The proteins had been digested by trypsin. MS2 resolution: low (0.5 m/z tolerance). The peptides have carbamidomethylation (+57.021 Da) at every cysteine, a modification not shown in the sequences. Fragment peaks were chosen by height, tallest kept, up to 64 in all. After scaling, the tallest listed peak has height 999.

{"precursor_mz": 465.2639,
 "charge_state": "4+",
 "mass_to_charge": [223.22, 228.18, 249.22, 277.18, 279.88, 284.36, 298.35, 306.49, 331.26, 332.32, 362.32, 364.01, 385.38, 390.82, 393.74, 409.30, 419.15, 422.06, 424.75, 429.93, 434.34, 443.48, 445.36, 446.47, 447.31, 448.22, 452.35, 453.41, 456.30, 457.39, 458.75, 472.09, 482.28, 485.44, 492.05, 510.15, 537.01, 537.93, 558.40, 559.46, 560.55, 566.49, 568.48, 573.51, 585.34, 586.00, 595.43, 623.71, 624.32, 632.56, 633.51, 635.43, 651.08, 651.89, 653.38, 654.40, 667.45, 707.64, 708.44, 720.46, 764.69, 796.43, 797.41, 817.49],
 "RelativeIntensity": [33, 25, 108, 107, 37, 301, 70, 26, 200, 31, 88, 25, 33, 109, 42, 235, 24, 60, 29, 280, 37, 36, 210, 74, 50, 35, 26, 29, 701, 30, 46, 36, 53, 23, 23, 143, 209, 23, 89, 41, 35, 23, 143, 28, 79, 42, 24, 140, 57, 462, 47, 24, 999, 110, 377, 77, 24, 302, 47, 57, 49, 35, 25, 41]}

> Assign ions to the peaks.
331.26 y(3), 362.32 b(6)(2+), 385.38 b(3), 390.82 b(10)(3+), 445.36 y(4), 446.47 y(4) M+1, 482.28 b(4), 510.15 b(13)(3+), 537.01 b(9)(2+), 558.40 y(5), 559.46 y(5) M+1, 568.48 y(10)(2+), 595.43 b(5), 632.56 y(11)(2+), 651.08 b(11)(2+), 707.64 b(12)(2+)

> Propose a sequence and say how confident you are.
LRDPLQLHVPMLNPSK (99%)

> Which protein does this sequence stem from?
Calcium uniporter protein (CGI_10005386, K1QGP7), residues 312 to 327.